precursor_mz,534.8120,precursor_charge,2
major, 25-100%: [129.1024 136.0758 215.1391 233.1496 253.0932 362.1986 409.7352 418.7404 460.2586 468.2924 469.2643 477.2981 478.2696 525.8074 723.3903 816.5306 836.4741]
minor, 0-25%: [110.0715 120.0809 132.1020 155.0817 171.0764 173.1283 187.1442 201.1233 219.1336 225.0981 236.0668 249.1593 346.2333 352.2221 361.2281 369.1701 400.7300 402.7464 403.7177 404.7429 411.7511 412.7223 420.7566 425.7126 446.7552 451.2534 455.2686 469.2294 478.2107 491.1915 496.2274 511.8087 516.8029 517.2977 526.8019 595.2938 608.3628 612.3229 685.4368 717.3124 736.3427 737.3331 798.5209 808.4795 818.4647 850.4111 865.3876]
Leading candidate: DHSRVKLTL [0.99]
Modifications: none
Molecular formula: C46H81N15O14
Theoretical neutral mass: 1067.6087 Da
Mass error: +0.7 ppm
Share of listed intensity explained: 64%
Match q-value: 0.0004
Protein match: Tyrosine-protein phosphatase non-receptor type 12 (PTPN12, Q05209)
Species: Homo sapiens
Annotated peaks: b8²⁺ at 469.2643, y8²⁺ at 477.2981, prec-H2O²⁺ at 525.8074, y2 at 233.1496, b7²⁺ at 418.7404, y7 at 816.5306, b6 at 723.3903, b2 at 253.0932, b7 at 836.4741, b7-H2O²⁺ at 409.7352, b8-H2O²⁺ at 460.2586, b6²⁺ at 362.1986, y2-H2O at 215.1391, y8-H2O²⁺ at 468.2924, immonium H at 110.0715, y1 at 132.1020, a2 at 225.0981, a7 at 808.4795, b7-H2O at 818.4647, b4-H2O at 478.2107, b5 at 595.2938, y7-H2O at 798.5209, b4 at 496.2274, y3 at 346.2333

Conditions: Biological source: Homo sapiens. Conditions of this sample: extract: HLA-I bound peptides (immunoprecipitation). Take into account that no protease digestion was applied to these peptides. Run on Orbitrap Fusion Lumos, fragmented with HCD.